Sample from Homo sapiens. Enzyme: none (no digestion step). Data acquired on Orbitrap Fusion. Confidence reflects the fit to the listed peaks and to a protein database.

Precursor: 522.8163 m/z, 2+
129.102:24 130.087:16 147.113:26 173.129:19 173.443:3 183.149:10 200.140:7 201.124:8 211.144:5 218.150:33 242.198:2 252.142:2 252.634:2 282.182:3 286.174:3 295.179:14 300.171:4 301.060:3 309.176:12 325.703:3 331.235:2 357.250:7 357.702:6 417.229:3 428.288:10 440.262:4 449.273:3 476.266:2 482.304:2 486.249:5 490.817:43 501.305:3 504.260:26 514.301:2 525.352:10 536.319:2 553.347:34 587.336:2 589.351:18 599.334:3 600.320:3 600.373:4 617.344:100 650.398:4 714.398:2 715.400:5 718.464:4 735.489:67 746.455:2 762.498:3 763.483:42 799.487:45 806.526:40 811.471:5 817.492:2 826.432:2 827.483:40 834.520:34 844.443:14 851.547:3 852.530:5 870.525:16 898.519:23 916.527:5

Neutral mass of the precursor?
The value is 1043.618 Da, the product of (m/z − 1.00728) and 2.

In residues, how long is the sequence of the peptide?
9 residues long.

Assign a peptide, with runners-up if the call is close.
RLM[Oxidation]SLPIAK (confidence 0.99)

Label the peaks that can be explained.
129.102 (y(1)-H2O+) | 130.087 (y(1)-NH3+) | 147.113 (y(1)+) | 183.149 (int(LP-CO)) | 200.140 (y(2)-H2O+) | 201.124 (y(2)-NH3+) | 211.144 (int(LP)) | 218.150 (y(2)+) | 242.198 (a(2)+) | 252.634 (b(4)++) | 282.182 (int(PIA)) | 300.171 (b(5)-H2O++) | 309.176 (b(5)++) | 331.235 (y(3)+) | 357.702 (b(6)++) | 417.229 (b(3)+) | 428.288 (y(4)+) | 440.262 (b(4)-CH4SO+) | 476.266 (a(4)+) | 486.249 (b(4)-H2O+) | 490.817 (precursor-CH4SO++) | 504.260 (b(4)+) | 514.301 (precursor-NH3++) | 553.347 (b(5)-CH4SO+) | 589.351 (a(5)+) | 599.334 (b(5)-H2O+) | 600.320 (b(5)-NH3+) | 617.344 (b(5)+) | 650.398 (b(6)-CH4SO+) | 714.398 (b(6)+) | 763.483 (b(7)-CH4SO+) | 799.487 (a(7)+) | 827.483 (b(7)+) | 834.520 (b(8)-CH4SO+) | 870.525 (a(8)+) | 898.519 (b(8)+)

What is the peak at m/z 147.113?
m/z 147.113 is due to y(1)+, that is, the last residue (K), charge 1+.

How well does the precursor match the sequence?
Theoretical m/z = 522.8153, thus error = +1.8 ppm.